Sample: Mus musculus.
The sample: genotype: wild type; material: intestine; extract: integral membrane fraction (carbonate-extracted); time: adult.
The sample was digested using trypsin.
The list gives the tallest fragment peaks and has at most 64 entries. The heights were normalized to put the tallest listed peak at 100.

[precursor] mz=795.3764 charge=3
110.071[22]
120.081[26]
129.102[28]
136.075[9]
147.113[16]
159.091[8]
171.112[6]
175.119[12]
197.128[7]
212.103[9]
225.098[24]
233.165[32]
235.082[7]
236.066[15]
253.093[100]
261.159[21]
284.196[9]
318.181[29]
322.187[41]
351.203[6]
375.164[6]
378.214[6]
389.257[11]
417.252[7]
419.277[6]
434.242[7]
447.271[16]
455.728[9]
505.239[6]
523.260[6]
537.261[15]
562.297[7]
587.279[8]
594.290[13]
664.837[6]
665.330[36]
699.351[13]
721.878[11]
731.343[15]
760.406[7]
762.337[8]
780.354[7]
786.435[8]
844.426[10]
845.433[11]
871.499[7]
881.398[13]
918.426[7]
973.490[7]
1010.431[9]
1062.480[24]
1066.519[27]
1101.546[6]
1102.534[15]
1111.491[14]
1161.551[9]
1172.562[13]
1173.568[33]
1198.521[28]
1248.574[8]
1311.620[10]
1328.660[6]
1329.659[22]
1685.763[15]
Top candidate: DHPVIHPNYLSTETDVEDFR (0.99)
Modified residues: none | Formula: C105H154N28O36 | Theoretical neutral mass: 2383.1081 Da | Share of listed intensity explained: 51% | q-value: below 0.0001 | Protein's organism: Mus musculus | Order not shown by the fragments: D1-H2, P3-I5, P7-N8, V16-D18
Peak identities:
Imm-H: 110.071
Imm-F: 120.081
Imm-Y: 136.075
y1: 175.119
int. PV: 197.128
int. PN: 212.103
a2: 225.098
b2-H2O: 235.082
b2: 253.093
y2: 322.187
int. PNY: 375.164
int. HPVI: 447.271
b8^2: 455.728
b9^2: 537.261
b5: 562.297
y5: 665.330
b6: 699.351
y6-H2O: 762.337
y6: 780.354
y7: 881.398
y8: 1010.431
y18^2: 1066.519
y9: 1111.491
y10: 1198.521
y11: 1311.620
y14: 1685.763